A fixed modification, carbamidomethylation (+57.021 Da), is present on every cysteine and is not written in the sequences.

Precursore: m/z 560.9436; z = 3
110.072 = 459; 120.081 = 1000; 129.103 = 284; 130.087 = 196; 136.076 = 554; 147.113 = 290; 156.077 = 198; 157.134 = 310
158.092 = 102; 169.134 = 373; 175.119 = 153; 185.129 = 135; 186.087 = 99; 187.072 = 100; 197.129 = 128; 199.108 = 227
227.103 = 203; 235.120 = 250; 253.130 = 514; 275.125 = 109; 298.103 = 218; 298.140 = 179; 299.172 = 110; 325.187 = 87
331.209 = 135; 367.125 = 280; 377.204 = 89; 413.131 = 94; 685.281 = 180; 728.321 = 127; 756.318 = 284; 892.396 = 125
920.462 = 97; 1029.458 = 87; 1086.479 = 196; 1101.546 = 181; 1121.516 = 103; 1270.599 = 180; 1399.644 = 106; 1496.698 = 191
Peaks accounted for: 120.081: immonium F | 110.072: immonium H | 157.134: a2 | 147.113: y1 | 129.103: y1-H2O | 1086.479: y9 | 130.087: y1-NH3 | 1496.698: y13 | 1270.599: y11 | 298.140: int. APE | 185.129: b2 | 892.396: y7 | 1399.644: y12 | 377.204: y3 | 1029.458: y8
Possible sequences: {"LAPEALGHCAHFTEK": 0.99}
Modifications: only the fixed ones
Theoretical neutral mass: 1679.8090 Da
Precursor error: -0.0 ppm
Matched intensity: 44%
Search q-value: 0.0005
Measured neutral mass: 1679.809 Da
Stretches of unproven order: L1-A2, A5-L6, C9-F12, T13-E14

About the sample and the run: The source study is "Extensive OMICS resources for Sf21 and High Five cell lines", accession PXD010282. Organisms in this study: Spodoptera frugiperda and Trichoplusia ni. Proteogenomic resource study building genome assemblies and gene predictions for the insect cell lines Sf21 (Spodoptera frugiperda) and High Five (Trichoplusia ni). Deep proteomes of each cell line were acquired to validate predicted genes; there is no experimental treatment. Proteins were digested with trypsin. These are deconvoluted peaks, so an ion of higher charge, the precursor included, can appear at its 1+ m/z.